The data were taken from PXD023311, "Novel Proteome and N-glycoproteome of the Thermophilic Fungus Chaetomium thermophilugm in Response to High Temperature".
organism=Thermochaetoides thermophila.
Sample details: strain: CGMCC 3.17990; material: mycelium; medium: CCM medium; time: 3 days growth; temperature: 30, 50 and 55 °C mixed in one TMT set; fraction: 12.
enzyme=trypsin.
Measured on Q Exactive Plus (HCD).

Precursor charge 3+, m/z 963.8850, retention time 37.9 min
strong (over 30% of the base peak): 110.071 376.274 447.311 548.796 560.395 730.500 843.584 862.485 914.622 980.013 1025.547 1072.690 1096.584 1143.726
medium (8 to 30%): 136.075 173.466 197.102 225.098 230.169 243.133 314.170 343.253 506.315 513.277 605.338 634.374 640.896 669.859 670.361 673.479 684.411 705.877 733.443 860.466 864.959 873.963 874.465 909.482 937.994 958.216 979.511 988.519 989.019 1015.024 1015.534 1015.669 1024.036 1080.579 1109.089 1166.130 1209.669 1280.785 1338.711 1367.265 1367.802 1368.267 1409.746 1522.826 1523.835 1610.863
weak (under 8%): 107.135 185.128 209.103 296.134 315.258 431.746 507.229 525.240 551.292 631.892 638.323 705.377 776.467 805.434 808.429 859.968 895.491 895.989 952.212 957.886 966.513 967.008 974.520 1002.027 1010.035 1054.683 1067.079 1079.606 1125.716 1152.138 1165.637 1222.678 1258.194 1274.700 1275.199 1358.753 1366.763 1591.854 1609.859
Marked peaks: 376.274 [y1 +K(tmt)], 447.311 [y2 +A], 560.395 [y3 +L], 673.479 [y4 +I], 730.500 [y5 +G], 843.584 [y6 +I], 914.622 [y7 +A], 1015.669 [y8 +T], 1072.690 [y9 +G], 1143.726 [y10 +A], 1280.785 [y11 +H], 640.896 [y11(2+)], 684.411 [y12(2+) +S], 776.467 [y14(2+) +AI], 343.253 [b1 +(tmt)-L], 506.315 [b2 +Y], 634.374 [b3 +Q], 733.443 [b4 +V], 862.485 [b5 +E], 1025.547 [b6 +Y], 1096.584 [b7 +A], 1209.669 [b8 +L], 1338.711 [b9 +E], 1409.746 [b10 +A], 1522.826 [b11 +I], 1609.859 [b12 +S], 873.963 [b13(2+) +H], 909.482 [b14(2+) +A], 937.994 [b15(2+) +G], 988.519 [b16(2+) +T], 1024.036 [b17(2+) +A], 1080.579 [b18(2+) +I], 1109.089 [b19(2+) +G], 1165.637 [b20(2+) +I], 1054.683 [y9-18], 1125.716 [y10-18], 631.892 [y11-18(2+)], 1591.854 [b12-18], 864.959 [b13-18(2+)], 979.511 [b16-18(2+)], 980.013 [b16-17(2+)], 1015.024 [b17-18(2+)], 315.258 [a1], 957.886 [prec-18(3+)], 958.216 [prec-17(3+)], 185.128 [internal-AL], 197.102 [internal-SH-28], 209.103 [internal-HA], 225.098 [internal-SH], 243.133 [internal-LE], 296.134 [internal-SHA], 314.170 [internal-ALE], 110.071 [immonium H], 136.075 [immonium Y], 230.169 [tag ion], 874.465 [b13(2+) M+1], 989.019 [b16(2+) M+1], 1015.534 [b17-18(2+) M+1], 1166.130 [b20(2+) M+1], 1523.835 [b11 M+1], 1610.863 [b12 M+1]
Best candidate: (tmt)-LYQVEYALEAISHAGTAIGILAK(tmt) (0.99)
Elemental formula: C128[13C]8H219N29[15N]2O37; Theoretical neutral mass: 2888.6417 Da; Precursor mass error: -3.0 ppm; Cleavages seen: 22 of 22; Organism: Chaetomium thermophilum; Precursor neutral mass: 2888.633 Da; Order not fixed by the main ion series: none